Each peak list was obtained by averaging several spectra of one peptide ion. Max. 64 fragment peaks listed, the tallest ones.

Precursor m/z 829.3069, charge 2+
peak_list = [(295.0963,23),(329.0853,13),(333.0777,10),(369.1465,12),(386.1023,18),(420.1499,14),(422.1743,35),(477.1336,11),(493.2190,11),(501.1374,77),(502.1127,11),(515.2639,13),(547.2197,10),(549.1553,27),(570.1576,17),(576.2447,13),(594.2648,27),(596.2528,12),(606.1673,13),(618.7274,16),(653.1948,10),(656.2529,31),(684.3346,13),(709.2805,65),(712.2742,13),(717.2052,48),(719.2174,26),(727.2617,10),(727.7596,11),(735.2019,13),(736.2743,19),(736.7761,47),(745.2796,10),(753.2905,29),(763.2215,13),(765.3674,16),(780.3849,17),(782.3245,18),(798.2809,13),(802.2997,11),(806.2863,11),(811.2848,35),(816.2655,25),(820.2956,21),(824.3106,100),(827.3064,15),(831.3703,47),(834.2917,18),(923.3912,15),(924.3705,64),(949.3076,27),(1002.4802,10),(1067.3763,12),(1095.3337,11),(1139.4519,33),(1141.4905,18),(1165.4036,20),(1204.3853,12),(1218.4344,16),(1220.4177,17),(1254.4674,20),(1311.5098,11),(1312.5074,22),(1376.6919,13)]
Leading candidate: EGC[+57.0215]GDSEVDDTASC[+57.0215]R (prob. 99%)
Modified residues: carbamidomethylation on C3 and carbamidomethylation on C14
Calculated monoisotopic mass: 1656.5992 Da
Bond coverage: 11 of 14
Residues whose order the peaks leave open: E1-G2, S13-R15
Peak labels: 422.1743 [y3+], 493.2190 [y4+], 594.2648 [y5+], 709.2805 [y6+], 824.3106 [y7+], 923.3912 [y8+], 1139.4519 [y10+], 1254.4674 [y11+], 1311.5098 [y12+], 656.2529 [y12++], 736.2743 [y13++], 606.1673 [b6+], 735.2019 [b7+], 834.2917 [b8+], 949.3076 [b9+], 1165.4036 [b11+], 576.2447 [y5-H2O+], 806.2863 [y7-H2O+], 618.7274 [y11-H2O++], 727.2617 [y13-H2O++], 727.7596 [y13-NH3++], 329.0853 [b3-H2O+], 386.1023 [b4-H2O+], 501.1374 [b5-H2O+], 717.2052 [b7-H2O+], 816.2655 [b8-H2O+], 1218.4344 [b12-H2O+], 820.2956 [precursor-H2O++], 333.0777 [int(C[+57.0215]GD)], 420.1499 [int(TASC[+57.0215])]

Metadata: Organism: Zea mays. Fragmentation was carried out by CID.